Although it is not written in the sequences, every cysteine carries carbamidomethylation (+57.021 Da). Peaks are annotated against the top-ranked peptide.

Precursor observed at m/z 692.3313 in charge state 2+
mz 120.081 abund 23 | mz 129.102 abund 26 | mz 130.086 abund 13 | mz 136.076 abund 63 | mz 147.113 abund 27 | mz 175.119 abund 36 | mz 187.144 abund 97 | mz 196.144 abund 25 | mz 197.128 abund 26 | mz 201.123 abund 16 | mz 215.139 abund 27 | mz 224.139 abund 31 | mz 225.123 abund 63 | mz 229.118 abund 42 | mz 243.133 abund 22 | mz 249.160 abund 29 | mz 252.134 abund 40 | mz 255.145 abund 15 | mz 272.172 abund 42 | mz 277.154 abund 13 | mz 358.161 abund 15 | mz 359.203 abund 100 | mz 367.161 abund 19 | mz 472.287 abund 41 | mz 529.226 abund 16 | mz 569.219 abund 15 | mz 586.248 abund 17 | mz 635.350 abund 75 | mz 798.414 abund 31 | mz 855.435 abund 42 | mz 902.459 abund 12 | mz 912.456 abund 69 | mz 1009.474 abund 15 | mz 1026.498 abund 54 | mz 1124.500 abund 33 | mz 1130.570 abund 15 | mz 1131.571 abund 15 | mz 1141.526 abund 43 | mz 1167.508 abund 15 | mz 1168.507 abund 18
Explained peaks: 175.12 y(1) +R, 272.17 y(2) +P, 359.20 y(3) +S, 472.29 y(4) +I, 635.35 y(5) +Y, 798.41 y(6) +Y, 855.44 y(7) +G, 912.46 y(8) +G, 1026.50 y(9) +N, 1141.53 y(10) +D, 243.13 b(2) +(ac)-SL, 358.16 b(3) +D, 529.23 b(5) +NG, 586.25 b(6) +G, 255.15 y(2)-NH3, 1009.47 y(9)-NH3, 1124.50 y(10)-NH3, 225.12 b(2)-H2O, 569.22 b(6)-NH3, 215.14 a(2), 201.12 int. IS, 229.12 int. LD, 249.16 int. YI-CO, 277.15 int. YI, 136.08 imm. Y
Assignment: (ac)-SLDNGGYYISPR - 90%
Modified residues: acetylation on the N-terminus
Mass error: +1.0 ppm
Explained intensity: 70%
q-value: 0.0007
Protein: Tyrosine-protein kinase Lyn (LYN, P07948)
Residues: 187-198
Residues whose order the peaks leave open: S1-L2

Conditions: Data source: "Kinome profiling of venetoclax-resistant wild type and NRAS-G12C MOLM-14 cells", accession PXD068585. The analysed material came from Homo sapiens. Recorded for this sample: strain: MOLM-14; material: cells; genotype: NRAS G12C; extract: multiplexed kinase inhibitor bead enrichment. The digestion used trypsin. The measurements used Q Exactive HF as the mass spectrometer and HCD for fragmentation.